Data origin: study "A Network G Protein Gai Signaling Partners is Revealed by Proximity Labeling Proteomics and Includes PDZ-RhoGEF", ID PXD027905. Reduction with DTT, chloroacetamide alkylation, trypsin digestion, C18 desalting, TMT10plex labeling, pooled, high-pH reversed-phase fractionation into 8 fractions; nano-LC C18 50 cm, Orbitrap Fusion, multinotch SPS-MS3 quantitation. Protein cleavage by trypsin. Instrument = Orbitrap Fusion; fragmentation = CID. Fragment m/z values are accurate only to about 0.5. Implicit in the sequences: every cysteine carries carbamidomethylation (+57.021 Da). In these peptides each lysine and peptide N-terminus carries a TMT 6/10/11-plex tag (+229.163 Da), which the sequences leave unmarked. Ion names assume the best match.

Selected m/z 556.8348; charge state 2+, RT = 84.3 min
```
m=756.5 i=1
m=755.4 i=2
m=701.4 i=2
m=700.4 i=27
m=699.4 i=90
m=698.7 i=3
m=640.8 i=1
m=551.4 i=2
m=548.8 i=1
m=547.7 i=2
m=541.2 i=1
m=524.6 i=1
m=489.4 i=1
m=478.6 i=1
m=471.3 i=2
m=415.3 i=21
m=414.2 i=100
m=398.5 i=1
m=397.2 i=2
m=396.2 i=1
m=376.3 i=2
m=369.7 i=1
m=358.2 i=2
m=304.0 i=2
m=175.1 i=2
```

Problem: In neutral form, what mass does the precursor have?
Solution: A neutral mass of 1111.655 Da follows from (m/z − 1.00728) × 2.

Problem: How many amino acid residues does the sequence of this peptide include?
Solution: Number of residues: 8.

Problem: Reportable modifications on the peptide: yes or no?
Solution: No reportable modification.

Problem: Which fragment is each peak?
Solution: 175.1 y1; 414.2 y4; 358.2 b1; 699.4 b4; 547.7 precursor-H2O^2; 415.3 y4 isotope; 700.4 b4 isotope

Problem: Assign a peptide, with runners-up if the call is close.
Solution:
1. QILDPAAR, 98%

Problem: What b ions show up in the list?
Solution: b1 and b4.

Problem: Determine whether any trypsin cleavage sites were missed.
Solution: Missed cleavages: none.

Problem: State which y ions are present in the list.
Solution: y1 and y4.

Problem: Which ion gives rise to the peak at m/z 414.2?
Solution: The m/z 414.2 peak is y4, meaning the last 4 residues (PAAR), charge 1+.